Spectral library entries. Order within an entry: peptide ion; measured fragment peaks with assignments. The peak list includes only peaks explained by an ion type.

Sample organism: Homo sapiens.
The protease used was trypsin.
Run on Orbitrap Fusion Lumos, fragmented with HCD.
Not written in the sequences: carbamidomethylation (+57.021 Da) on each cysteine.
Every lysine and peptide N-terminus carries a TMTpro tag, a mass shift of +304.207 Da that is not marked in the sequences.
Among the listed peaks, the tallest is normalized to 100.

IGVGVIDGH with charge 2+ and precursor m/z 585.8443
* (110.071,41) [imm. H]
* (156.077,100) [y(1)]
* (195.088,13) [y(2)-H2O]
* (213.098,69) [y(2)]
* (305.215,10) [cleaved tag]
* (310.115,10) [y(3)-H2O]
* (328.125,48) [y(3)]
* (390.304,11) [a(1)]
* (418.299,33) [b(1)]
* (423.199,6) [y(4)-H2O]
* (441.209,20) [y(4)]
* (475.320,19) [b(2)]
* (546.394,8) [a(3)]
* (574.389,26) [b(3)]
* (576.839,11) [parent-H2O++]
* (597.299,11) [y(6)]
* (631.410,76) [b(4)]
* (702.484,25) [a(5)]
* (730.478,76) [b(5)]
* (753.388,11) [y(8)]
* (815.568,4) [a(6)]
* (843.562,19) [b(6)]
* (958.589,34) [b(7)]
* (1015.610,25) [b(8)]
Probability correct: 99%

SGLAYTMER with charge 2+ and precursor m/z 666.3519
* (136.076,19) [imm. Y]
* (175.119,100) [y(1)]
* (287.134,16) [y(2)-NH3]
* (305.214,33) [cleaved tag]
* (435.201,17) [y(3)]
* (534.357,17) [a(3)]
* (562.350,26) [b(3)]
* (633.389,59) [b(4)]
* (796.452,45) [b(5)]
* (879.491,16) [b(6)-H2O]
* (897.500,42) [b(6)]
* (940.454,27) [y(8)]
Probability correct: 99%

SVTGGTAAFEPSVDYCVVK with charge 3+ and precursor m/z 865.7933
* (451.321,95) [y(1)]
* (550.389,78) [y(2)]
* (649.457,44) [y(3)]
* (878.490,47) [b(7)]
* (949.527,91) [b(8)]
* (1087.577,38) [y(6)]
* (1096.597,45) [b(9)]
* (1225.638,100) [b(10)]
* (1370.730,55) [y(9)]
Probability correct: 90%